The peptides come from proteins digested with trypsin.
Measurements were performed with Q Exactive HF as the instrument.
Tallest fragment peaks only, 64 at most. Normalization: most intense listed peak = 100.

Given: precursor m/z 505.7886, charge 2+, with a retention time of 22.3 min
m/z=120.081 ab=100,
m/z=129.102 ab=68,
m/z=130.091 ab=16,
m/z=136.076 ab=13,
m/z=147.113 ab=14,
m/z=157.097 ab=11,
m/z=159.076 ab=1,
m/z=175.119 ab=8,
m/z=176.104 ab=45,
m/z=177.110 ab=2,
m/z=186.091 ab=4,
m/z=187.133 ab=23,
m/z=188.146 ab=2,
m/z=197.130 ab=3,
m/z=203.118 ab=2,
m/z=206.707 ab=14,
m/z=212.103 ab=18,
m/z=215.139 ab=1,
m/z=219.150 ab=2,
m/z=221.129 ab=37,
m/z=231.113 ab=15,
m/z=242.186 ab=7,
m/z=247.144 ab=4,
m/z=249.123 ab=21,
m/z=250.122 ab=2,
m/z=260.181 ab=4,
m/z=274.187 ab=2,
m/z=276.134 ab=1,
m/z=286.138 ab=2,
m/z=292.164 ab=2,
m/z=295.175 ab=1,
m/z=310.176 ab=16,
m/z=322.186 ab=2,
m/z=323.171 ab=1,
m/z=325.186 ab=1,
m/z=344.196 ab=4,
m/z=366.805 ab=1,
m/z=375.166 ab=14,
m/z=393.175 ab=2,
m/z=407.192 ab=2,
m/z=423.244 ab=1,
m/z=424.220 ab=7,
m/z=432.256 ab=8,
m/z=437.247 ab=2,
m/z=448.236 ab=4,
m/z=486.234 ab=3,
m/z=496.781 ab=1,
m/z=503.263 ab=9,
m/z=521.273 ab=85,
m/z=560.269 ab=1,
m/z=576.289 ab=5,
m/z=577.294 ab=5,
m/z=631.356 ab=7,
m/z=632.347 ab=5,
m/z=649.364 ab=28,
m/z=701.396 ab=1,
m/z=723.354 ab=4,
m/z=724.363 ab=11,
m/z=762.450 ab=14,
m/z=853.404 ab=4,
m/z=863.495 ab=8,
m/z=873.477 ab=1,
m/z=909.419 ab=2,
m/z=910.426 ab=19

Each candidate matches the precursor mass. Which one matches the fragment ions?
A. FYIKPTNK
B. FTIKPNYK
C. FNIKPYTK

B; FTIKPNYK.

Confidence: high
Explained peaks:
- 120.081: immonium F
- 129.102: y1-H2O
- 136.076: immonium Y
- 147.113: y1
- 197.130: internal TI-H2O
- 212.103: internal PN
- 215.139: internal TI
- 221.129: a2
- 231.113: b2-H2O
- 242.186: internal IK
- 249.123: b2
- 292.164: y2-H2O
- 310.176: y2
- 325.186: y5(2+)
- 344.196: b3-H2O
- 375.166: internal PNY
- 407.192: y3-NH3
- 423.244: y7-H2O(2+)
- 424.220: y3
- 432.256: y7(2+)
- 496.781: parent-H2O(2+)
- 503.263: y4-H2O
- 521.273: y4
- 632.347: y5-NH3
- 649.364: y5
- 701.396: b6
- 762.450: y6
- 863.495: y7